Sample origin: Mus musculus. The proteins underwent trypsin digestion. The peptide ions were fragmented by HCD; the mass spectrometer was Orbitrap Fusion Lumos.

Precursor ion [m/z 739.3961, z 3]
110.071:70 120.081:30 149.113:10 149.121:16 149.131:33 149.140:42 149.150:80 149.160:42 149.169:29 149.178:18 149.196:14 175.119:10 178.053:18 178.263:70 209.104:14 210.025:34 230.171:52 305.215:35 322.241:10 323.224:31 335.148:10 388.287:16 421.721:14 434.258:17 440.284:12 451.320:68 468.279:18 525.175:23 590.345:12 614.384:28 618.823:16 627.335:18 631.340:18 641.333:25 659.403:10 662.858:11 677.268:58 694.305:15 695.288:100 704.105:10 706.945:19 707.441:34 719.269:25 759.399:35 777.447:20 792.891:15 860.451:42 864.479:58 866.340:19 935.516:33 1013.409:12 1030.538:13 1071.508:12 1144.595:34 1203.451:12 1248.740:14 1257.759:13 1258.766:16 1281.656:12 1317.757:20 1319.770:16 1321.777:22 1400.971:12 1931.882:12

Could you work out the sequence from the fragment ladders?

Precursor record: m/z 739.3961 | charge 3+ | neutral mass 2215.166 Da.

Starting from water plus a proton (19.018), the y series reads from the C-terminus:
y1 451.320: +432.302 = K(+304.21)
y2 614.384: +163.064 = Y
y3 777.447: +163.063 = Y
y4 864.479: +87.032 = S
y5 935.516: +71.037 = A
Remainder from the last y ion to MH+: 1280.66 = an open gap

b ions read from the N-terminal end; the starting point is a proton (1.007):
b1 468.279: +467.272 = Y with the terminal +304.21
b2 631.340: +163.061 = Y
b3 759.399: +128.059 = Q
b4 860.451: +101.052 = T
b 1144.595: +284.144 = perhaps F + H, or Q + R (order unknown)
b 1281.656: +137.061 = H

That gives (+304.21)-YYQT[gap 284.144]HASYYK(+304.21); these steps do not settle the rest.

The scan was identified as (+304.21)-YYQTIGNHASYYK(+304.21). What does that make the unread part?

284.144 = IGN (calculated 284.148)
Calculated mass 2215.156 Da; observed 2215.166 Da.

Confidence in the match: high, 99%
Assignments:
110.071 → H immonium
451.320 → y1
864.479 → y4
860.451 → b4
759.399 → b3
305.215 → cleaved tag
1144.595 → b7
935.516 → y5
614.384 → y2
641.333 → b8^2
777.447 → y3
468.279 → b1
631.340 → b2
792.891 → b11-H2O^2
1281.656 → b8
440.284 → a1